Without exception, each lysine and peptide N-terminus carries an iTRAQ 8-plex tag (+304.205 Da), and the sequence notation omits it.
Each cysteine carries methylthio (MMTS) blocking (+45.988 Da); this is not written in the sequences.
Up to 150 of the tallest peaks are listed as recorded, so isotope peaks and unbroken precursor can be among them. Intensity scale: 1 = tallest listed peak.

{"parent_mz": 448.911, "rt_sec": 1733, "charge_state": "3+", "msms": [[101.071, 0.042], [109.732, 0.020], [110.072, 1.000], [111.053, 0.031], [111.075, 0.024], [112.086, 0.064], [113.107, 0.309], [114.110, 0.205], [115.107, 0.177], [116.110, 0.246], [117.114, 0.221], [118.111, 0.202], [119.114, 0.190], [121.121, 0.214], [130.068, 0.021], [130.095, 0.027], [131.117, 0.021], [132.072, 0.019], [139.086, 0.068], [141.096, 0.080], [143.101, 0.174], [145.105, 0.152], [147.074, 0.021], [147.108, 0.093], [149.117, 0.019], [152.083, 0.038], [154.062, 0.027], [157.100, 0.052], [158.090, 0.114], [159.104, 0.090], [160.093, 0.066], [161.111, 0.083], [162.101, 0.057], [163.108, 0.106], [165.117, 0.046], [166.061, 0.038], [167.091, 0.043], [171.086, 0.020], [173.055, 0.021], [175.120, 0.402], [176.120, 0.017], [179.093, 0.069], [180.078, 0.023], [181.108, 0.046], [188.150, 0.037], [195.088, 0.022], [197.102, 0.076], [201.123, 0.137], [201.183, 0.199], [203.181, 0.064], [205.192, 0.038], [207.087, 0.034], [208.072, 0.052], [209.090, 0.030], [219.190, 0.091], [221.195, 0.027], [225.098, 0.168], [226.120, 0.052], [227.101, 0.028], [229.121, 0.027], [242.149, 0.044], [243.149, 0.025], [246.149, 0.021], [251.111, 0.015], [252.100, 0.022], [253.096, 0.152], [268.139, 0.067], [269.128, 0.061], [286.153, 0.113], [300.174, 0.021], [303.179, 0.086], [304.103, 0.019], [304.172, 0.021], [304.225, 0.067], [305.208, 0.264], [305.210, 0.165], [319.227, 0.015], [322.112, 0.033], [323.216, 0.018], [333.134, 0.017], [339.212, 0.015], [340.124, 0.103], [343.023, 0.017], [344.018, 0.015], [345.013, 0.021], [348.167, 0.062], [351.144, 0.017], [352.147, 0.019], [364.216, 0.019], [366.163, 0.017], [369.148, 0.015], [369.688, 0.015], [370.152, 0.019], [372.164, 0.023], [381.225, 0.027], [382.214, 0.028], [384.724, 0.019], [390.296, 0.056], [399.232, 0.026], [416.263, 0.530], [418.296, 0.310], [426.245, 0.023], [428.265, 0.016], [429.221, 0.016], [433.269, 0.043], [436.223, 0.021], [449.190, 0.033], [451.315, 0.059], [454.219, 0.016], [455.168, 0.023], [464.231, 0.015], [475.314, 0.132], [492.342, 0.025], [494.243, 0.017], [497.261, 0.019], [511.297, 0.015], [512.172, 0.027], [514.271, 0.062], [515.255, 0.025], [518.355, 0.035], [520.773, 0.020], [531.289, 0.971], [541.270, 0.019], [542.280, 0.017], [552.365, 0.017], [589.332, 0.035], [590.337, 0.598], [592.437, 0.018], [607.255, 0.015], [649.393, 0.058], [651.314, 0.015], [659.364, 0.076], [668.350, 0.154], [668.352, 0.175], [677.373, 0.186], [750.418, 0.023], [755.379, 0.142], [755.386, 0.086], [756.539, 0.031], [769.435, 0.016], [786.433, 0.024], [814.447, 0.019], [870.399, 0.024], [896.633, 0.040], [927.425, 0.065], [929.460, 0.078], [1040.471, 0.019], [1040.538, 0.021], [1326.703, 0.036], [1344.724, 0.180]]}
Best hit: LGDSHDLQR (firm)
Formula: C49[13C]7H93N18[15N]O19
Backbone bonds with an ion: 8 of 8
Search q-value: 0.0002
Protein: Spectrin alpha chain, non-erythrocytic 1 (SPTAN1, Q13813)
Observed mass: 1343.711 Da
Marked peaks: imm(Q) (101.071); imm(H) (110.072); imm(H) iso1 (111.075); imm(R-NH3) (112.086); reporter (113.107); reporter (114.110); reporter (115.107); reporter (116.110); reporter (117.114); reporter (118.111); reporter (119.114); reporter (121.121); y1-NH3 (158.090); internal-GD (173.055); y1 (175.120); internal-SH-CO (197.102); internal-SH-H2O (207.087); internal-SH (225.098); internal-LQ (242.149); y2-NH3 (286.153); y2 (303.179); tag ion (305.210); internal-DSH-H2O (322.112); internal-DSH (340.124); a1 (390.296); y3-NH3 (399.232); y3 (416.263); b1 (418.296); b2 (475.314); y4-NH3 (514.271); y4 (531.289); b3 (590.337); y5-NH3 (651.314); b4-H2O (659.364); y5 (668.350); b4 (677.373); y6 (755.379); b5 (814.447); y7 (870.399); y8 (927.425); b6 (929.460)

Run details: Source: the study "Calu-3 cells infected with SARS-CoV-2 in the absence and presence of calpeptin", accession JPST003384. Species of origin: Homo sapiens. The sample: strain: Calu-3; material: cells. Enzyme used for proteolysis: trypsin. Instrument = TripleTOF 5600.